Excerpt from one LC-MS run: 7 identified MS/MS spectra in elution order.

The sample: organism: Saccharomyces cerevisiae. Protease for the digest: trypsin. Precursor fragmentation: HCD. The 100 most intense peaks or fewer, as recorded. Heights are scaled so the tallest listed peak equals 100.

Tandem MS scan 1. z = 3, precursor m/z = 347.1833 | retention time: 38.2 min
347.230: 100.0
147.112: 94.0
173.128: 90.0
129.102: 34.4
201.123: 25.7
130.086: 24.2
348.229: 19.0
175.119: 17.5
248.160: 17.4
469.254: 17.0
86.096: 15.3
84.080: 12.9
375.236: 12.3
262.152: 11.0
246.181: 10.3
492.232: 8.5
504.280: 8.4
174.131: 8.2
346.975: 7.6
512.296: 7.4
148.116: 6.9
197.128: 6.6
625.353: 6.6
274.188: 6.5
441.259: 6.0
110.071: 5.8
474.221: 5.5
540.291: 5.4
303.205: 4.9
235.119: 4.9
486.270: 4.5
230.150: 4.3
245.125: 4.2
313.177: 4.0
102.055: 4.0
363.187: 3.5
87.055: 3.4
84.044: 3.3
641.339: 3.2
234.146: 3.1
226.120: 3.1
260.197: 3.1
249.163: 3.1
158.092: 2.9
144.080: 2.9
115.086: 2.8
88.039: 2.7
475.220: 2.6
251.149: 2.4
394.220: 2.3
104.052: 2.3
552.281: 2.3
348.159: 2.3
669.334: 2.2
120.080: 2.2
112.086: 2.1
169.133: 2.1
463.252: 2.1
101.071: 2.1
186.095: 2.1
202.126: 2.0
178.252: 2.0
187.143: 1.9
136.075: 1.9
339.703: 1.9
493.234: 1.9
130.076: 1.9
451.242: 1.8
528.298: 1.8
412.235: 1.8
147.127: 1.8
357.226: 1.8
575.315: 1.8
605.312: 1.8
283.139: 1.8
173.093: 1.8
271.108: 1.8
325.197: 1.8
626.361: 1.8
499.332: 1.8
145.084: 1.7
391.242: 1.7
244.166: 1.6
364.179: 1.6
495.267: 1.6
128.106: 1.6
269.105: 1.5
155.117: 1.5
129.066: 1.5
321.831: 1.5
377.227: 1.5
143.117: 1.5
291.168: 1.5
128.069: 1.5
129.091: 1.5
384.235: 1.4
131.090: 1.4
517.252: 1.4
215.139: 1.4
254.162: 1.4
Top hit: NGDKPHMLK
Estimated probability: 99%
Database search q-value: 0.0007 | Order not fixed by the main ion series: G2-D3
Assignments: 84.080 immonium K-NH3, 86.096 immonium L/I, 87.055 a1, 88.039 immonium D, 104.052 immonium M, 110.071 immonium H, 129.102 y1-H2O, 130.086 y1-NH3, 131.090 y1-NH3 isotope, 144.080 a2, 147.112 y1, 148.116 y1 isotope, 260.197 y2, 313.177 y5++, 377.227 y6++, 391.242 y3, 463.252 y8++, 528.298 y4, 625.353 y5, 626.361 y5 isotope

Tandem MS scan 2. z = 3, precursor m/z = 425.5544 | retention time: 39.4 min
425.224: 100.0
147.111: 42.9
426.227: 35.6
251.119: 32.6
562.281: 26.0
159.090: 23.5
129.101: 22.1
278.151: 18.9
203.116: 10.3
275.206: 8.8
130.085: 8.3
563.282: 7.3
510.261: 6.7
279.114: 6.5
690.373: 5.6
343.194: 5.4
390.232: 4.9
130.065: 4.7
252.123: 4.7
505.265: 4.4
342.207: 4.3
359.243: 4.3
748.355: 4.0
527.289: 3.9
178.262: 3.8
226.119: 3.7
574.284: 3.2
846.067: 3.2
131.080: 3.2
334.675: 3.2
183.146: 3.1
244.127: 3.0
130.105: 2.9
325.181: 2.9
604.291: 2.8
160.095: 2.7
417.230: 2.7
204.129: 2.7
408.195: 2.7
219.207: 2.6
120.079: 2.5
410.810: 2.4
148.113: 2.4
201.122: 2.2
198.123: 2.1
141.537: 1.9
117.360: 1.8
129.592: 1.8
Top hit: KVNQGWGDDKK
Estimated probability: 99%
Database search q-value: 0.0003 | Order not fixed by the main ion series: K1-N3, Q4-G5
Assignments: 129.101 y1-H2O, 129.592 y2-NH3++, 130.085 y1-NH3, 147.111 y1, 148.113 y1 isotope, 159.090 immonium W, 160.095 immonium W isotope, 244.127 y4-H2O++, 275.206 y2, 325.181 b3-NH3, 342.207 b3, 390.232 y3, 505.265 y4, 510.261 b5-NH3, 527.289 b5, 562.281 y5, 563.282 y5 isotope, 748.355 y6

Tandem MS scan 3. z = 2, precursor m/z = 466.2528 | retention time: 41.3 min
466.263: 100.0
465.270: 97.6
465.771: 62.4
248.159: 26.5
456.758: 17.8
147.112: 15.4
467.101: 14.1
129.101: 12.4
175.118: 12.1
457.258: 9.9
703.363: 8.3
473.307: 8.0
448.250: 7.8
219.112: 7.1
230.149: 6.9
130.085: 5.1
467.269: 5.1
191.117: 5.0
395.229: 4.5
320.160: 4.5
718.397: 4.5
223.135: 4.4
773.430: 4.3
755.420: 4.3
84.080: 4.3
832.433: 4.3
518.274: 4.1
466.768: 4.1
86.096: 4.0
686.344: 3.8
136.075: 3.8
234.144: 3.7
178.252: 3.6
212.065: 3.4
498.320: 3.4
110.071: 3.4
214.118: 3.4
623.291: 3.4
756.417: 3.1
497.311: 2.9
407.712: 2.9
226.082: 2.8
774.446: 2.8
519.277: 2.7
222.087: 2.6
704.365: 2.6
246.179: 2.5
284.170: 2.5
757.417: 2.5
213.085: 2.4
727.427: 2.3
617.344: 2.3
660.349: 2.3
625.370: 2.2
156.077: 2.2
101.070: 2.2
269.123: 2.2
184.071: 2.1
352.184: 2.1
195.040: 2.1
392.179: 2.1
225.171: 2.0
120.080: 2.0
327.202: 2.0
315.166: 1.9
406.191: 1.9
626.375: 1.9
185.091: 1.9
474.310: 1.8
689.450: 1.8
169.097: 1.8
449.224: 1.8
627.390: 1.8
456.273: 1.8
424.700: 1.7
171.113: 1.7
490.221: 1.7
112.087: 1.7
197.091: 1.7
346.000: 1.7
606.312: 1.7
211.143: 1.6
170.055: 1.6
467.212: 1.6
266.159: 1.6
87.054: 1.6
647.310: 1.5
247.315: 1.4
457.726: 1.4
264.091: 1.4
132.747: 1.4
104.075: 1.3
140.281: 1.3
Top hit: VNTVAYHK
Estimated probability: 99%
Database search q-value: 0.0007 | Order not fixed by the main ion series: A5-Y6
Assignments: 84.080 immonium K-NH3, 87.054 immonium N, 110.071 immonium H, 129.101 y1-H2O, 130.085 y1-NH3, 136.075 immonium Y, 147.112 y1, 197.091 b2-NH3, 214.118 b2, 266.159 y2-H2O, 284.170 y2, 315.166 b3, 407.712 y7-H2O++, 518.274 y4, 519.277 y4 isotope, 617.344 y5, 718.397 y6, 832.433 y7

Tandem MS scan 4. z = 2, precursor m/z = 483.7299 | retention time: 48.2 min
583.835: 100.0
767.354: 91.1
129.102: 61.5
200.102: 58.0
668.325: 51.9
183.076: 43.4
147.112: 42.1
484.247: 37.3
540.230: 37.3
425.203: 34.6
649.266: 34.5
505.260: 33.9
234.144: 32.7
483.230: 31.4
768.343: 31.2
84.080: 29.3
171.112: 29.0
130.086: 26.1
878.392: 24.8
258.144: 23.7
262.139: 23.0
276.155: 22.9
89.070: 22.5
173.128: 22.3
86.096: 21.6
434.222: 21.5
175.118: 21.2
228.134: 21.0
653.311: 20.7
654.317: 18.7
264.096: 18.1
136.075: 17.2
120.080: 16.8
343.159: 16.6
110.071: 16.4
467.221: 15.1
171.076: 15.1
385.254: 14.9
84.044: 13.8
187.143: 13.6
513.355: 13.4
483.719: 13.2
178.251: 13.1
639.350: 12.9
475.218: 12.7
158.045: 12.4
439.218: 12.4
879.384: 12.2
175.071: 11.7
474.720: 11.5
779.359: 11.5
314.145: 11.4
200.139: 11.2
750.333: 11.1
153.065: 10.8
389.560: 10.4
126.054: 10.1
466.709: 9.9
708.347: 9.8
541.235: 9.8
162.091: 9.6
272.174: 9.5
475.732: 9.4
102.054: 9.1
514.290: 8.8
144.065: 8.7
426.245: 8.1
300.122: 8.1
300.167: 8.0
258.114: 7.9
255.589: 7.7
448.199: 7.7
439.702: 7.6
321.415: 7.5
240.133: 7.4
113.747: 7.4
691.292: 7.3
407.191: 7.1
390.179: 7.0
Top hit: AQNIDYDK
Estimated probability: 99%
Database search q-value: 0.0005 | Order not fixed by the main ion series: A1-Q2
Assignments: 84.044 immonium Q-NH3, 84.080 immonium K-NH3, 86.096 immonium L/I, 129.102 y1-H2O, 130.086 y1-NH3, 136.075 immonium Y, 147.112 y1, 183.076 b2-NH3, 200.102 b2, 262.139 y2, 314.145 b3, 343.159 NID internal, 407.191 y3-H2O, 425.203 y3, 439.702 y7-NH3++, 474.720 p-H2O++, 475.218 p-NH3++, 540.230 y4, 541.235 y4 isotope, 653.311 y5, 750.333 y6-NH3, 767.354 y6, 878.392 y7-NH3

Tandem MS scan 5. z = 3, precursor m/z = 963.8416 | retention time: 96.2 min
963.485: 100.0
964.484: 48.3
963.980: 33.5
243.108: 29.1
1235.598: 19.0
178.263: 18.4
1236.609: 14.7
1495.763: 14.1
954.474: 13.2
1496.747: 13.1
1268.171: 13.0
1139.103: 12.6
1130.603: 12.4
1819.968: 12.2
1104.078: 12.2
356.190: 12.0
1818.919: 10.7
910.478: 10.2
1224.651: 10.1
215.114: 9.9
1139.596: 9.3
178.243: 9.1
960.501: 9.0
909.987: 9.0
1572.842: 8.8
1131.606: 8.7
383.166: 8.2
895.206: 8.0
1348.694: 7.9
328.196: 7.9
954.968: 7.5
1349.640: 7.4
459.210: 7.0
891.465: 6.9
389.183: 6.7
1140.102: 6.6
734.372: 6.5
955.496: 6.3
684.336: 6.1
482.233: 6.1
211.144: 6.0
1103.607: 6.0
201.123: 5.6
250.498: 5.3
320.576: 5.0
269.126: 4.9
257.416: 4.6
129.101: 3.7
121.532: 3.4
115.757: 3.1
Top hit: GGGAISAVAATNTPIIFIGTGEHIHDLEK
Estimated probability: 90%
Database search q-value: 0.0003 | Order not fixed by the main ion series: G1-A4, S6-V8, A9-N12, P14-I16, G19-E22, H23-K29
Assignments: 129.101 y1-H2O, 215.114 a4, 243.108 b4, 328.196 a5, 356.190 b5, 891.465 y7, 909.987 y16++, 960.501 y17++, 1130.603 y21-NH3++, 1139.103 y21++, 1139.596 y21++ isotope, 1140.102 y21++ 2nd isotope, 1235.598 y11, 1236.609 y11 isotope, 1348.694 y12, 1495.763 y13

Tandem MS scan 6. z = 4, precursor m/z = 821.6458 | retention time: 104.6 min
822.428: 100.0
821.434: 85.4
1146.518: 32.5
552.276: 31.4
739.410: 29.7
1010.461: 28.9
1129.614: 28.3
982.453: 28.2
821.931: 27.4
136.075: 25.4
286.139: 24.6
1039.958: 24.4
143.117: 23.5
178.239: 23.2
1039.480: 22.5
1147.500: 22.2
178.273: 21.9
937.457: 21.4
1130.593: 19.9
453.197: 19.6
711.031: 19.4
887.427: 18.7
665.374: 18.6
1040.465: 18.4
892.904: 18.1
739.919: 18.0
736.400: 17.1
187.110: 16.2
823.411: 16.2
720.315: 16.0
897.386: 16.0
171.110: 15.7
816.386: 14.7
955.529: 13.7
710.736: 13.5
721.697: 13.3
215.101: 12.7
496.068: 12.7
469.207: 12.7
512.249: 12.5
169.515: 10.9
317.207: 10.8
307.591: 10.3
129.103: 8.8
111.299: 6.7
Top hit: HAPM[Oxidation]ISDEIYNIVM[Oxidation]ENKDTLNSAIVYDR
Estimated probability: 90%
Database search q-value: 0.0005 | Order not fixed by the main ion series: H1-M4, I5-E8, Y10-L20, N21-S22, V25-R28
Assignments: 136.075 immonium Y, 453.197 b4, 552.276 y4, 665.374 y5, 736.400 y6, 897.386 b8, 937.457 y8, 1010.461 b9

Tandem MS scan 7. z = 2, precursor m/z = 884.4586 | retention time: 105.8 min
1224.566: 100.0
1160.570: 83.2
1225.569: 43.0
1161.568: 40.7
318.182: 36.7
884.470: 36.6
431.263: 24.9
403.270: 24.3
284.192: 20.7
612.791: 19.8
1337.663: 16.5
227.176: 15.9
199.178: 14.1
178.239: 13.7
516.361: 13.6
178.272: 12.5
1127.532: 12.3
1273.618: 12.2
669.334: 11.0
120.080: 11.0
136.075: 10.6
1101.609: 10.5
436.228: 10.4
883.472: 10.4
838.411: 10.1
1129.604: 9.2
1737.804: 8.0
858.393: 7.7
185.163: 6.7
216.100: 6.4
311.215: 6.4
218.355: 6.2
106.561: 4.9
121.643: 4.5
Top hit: LLGFLPSSDAM[Oxidation]AIFNR
Estimated probability: 90%
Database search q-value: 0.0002 | Order not fixed by the main ion series: S7-D9, A10-I13, F14-R16
Assignments: 120.080 immonium F, 199.178 a2, 227.176 b2, 284.192 b3, 318.182 LGF internal, 403.270 a4, 431.263 b4, 436.228 y3, 612.791 y11++, 669.334 y12++, 838.411 y7, 1127.532 y10, 1160.570 y11-CH4SO, 1161.568 y11-CH4SO isotope, 1224.566 y11, 1225.569 y11 isotope, 1337.663 y12